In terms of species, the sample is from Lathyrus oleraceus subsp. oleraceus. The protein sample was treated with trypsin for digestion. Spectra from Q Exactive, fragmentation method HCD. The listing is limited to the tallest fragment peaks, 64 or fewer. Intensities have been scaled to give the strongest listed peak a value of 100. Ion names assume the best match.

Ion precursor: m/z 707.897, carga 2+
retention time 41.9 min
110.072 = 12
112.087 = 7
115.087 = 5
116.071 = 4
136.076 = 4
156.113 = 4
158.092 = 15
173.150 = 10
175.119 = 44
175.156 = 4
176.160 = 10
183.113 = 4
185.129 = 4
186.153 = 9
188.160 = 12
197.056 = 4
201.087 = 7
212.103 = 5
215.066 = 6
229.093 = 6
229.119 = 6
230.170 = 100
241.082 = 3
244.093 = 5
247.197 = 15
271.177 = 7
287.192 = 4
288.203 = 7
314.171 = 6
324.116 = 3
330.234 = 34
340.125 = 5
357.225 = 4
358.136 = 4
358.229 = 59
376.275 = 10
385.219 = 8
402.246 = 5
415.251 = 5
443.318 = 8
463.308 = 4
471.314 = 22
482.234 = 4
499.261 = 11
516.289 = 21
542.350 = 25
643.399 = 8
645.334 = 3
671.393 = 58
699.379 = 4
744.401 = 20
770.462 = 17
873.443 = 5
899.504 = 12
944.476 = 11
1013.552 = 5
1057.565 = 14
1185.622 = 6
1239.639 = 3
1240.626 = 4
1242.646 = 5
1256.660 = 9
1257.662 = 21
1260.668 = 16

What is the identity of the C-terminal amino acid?
R (arginine).

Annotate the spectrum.
175.12 → y1
288.20 → y2
402.25 → y3
516.29 → y4
645.33 → y5
744.40 → y6
873.44 → y7
944.48 → y8
1057.57 → y9
358.23 → b1
471.31 → b2
542.35 → b3
671.39 → b4
770.46 → b5
899.50 → b6
1013.55 → b7
158.09 → y1-NH3
271.18 → y2-NH3
385.22 → y3-NH3
499.26 → y4-NH3
330.23 → a1
443.32 → a2
643.40 → a4
699.38 → precursor-NH3^2+
185.13 → internal-IA
201.09 → internal-AE
229.09 → internal-NN
229.12 → internal-EV
244.09 → internal-EN
314.17 → internal-IAE
340.13 → internal-ENN-H2O
358.14 → internal-ENN
112.09 → Imm-R-NH3
230.17 → cleaved tag

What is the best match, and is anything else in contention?
(+229.16)-QIAEVENNLR
Est. probability: 0.99

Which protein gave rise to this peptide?
Prefoldin subunit 1 (KIW84_044848, A0A9D4XLA0, Pisum sativum), residues 101 to 110.

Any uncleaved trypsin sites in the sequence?
Missed cleavages: none.

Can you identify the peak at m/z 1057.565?
Assignment for m/z 1057.565: y9, i.e. the last 9 residues (IAEVENNLR), charge 1+.

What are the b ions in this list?
b1, b2, b3, b4, b5, b6 and b7.